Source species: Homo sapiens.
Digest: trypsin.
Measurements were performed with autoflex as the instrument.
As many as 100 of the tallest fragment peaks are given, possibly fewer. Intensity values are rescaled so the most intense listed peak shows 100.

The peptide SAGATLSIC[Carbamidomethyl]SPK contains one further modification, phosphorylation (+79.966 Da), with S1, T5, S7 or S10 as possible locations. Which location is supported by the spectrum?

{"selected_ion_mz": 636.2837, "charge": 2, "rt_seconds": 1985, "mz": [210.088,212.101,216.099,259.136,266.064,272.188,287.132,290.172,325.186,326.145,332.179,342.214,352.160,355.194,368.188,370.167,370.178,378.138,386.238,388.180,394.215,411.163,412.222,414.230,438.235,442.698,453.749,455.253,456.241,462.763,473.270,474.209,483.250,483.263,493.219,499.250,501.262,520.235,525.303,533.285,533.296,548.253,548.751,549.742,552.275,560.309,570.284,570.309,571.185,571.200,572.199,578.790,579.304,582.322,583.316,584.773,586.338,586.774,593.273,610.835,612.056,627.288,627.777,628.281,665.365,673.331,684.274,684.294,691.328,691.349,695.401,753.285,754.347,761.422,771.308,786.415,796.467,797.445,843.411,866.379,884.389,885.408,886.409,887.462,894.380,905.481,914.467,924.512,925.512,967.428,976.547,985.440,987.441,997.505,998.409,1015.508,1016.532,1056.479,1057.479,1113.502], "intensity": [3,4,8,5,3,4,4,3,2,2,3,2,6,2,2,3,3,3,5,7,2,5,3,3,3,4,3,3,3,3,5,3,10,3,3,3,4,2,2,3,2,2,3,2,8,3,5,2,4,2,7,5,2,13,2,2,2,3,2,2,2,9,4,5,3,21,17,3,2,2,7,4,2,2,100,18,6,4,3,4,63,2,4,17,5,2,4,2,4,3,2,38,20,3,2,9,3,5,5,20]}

The site is S10, that is, SAGATLSIC[Carbamidomethyl]S[Phospho]PK. What is seen for y3 at 411.163, y4 at 571.200 and y5 at 684.274 fits S10 and does not fit S7. The assignment to S10 agrees with y5 at 684.274, y6 at 771.308 and y7 at 884.389, while the assignment to T5 does not. Agreement with y6 at 771.308, y7 at 884.389 and y8 at 985.440 is found for S10 but not for S1.

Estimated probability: 0.99
Peak annotations: 771.308 is y6; 884.389 is y7; 985.440 is y8; 673.331 is y6-H3PO4; 1113.502 is y10; 786.415 is y7-H3PO4; 684.274 is y5; 887.462 is y8-H3PO4; 483.250 is b6-H2O; 627.288 is precursor-H2O++; 1015.508 is y10-H3PO4; 216.099 is b3; 388.180 is b5; 1057.479 is y9 M+1; 628.281 is precursor-NH3++ M+1; 1056.479 is y9; 473.270 is a6; 411.163 is y3; 570.284 is b7-H2O; 501.262 is b6; 627.777 is precursor-NH3++; 866.379 is y7-H2O; 442.698 is y7++; 287.132 is b4; 753.285 is y6-H2O; 370.167 is b5-H2O; 967.428 is y8-H2O; 843.411 is b9-H2O; 493.219 is y8++; 548.751 is y10-NH3++; 571.200 is y4; 520.235 is y9-NH3++; 548.253 is y10-H2O++